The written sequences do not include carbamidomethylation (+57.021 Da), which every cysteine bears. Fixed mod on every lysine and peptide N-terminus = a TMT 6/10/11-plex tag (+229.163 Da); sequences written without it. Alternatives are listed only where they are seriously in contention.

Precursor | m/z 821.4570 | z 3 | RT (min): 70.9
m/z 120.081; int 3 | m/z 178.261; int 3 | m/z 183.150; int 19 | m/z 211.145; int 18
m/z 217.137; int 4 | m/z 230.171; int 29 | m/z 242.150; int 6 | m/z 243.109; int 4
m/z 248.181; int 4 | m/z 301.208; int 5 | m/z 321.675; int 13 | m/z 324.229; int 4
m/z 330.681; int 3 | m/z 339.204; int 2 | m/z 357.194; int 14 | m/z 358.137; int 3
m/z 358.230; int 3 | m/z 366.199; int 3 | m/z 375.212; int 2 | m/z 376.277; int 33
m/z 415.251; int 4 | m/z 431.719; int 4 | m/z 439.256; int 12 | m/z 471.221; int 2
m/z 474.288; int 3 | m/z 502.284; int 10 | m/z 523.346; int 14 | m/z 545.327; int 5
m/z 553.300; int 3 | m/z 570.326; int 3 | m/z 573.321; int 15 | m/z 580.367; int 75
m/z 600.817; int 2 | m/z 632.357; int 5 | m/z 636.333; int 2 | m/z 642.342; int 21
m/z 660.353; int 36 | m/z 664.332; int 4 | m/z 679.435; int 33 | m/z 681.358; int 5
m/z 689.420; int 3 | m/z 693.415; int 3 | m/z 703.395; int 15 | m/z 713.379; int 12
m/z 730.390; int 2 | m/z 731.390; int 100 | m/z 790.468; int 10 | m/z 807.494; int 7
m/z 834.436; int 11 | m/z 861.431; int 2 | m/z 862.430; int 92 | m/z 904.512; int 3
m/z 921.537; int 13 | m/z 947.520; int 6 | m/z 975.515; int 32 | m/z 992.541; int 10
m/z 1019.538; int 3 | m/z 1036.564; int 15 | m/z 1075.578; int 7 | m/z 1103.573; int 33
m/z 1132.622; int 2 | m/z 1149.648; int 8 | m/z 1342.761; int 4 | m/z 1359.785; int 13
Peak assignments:
y1 +K 376.277
y2 +F 523.346
y3 +G 580.367
y4 +V 679.435
y5 +Q 807.494
y6 +N 921.537
y7 +D 1036.564
y8 +L 1149.648
y10 +PL 1359.785
b1 +A 301.208
b2 +G 358.230
b3 +G 415.251
b4 +S 502.284
b5 +A 573.321
b6 +S 660.353
b7 +A 731.390
b8 +M 862.430
b9 +L 975.515
b10 +Q 1103.573
y5-NH3 790.468
y6-NH3 904.512
y7-NH3 1019.538
y8-NH3 1132.622
y10-NH3 1342.761
b6-H2O 642.342
b7-H2O 713.379
a4 474.288
a5 545.327
a6 632.357
a7 703.395
a8 834.436
a9 947.520
a10 1075.578
int(PL-CO) 183.150
int(PL) 211.145
int(LQ) 242.150
int(NQ) 243.109
int(PLL) 324.229
int(LQP) 339.204
int(DNQ) 358.137
int(PLLD) 439.256
int(LDNQ) 471.221
int(PLLDN) 553.300
int(PLLDNQ) 681.358
F immonium 120.081
intact tag 230.171
Rank 1: AGGSASAMLQPLLDNQVGFK, almost certain
Modified residues: only the fixed ones | Monoisotopic mass: 2461.3405 Da | Precursor error: +3.5 ppm | Matched intensity: 90% | Bond coverage: 18 of 19 | Neutral mass: 2461.349 Da | Order not shown by the fragments: P11-L12

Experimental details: This sample is of Cricetulus griseus origin. The study compares the proteomes of antibody-producing Chinese hamster lung (CHL-YN) cells, antibody-producing CHO-K1 cells and Chinese hamster lung tissue. The aim is to find which features of the fast-growing CHL-YN host come from the tissue and which are unique to the cell line. Biological triplicates of each group were TMT10plex-labelled, pooled and fractionated into 24 fractions, so each run holds all groups. The sample: tmt channels: CHO-K1-IgG cells, CHL-YN-IgG cells, lung tissue (triplicates); fraction: 24. Proteins were proteolysed with trypsin. Run on Orbitrap Fusion Lumos, fragmented with HCD.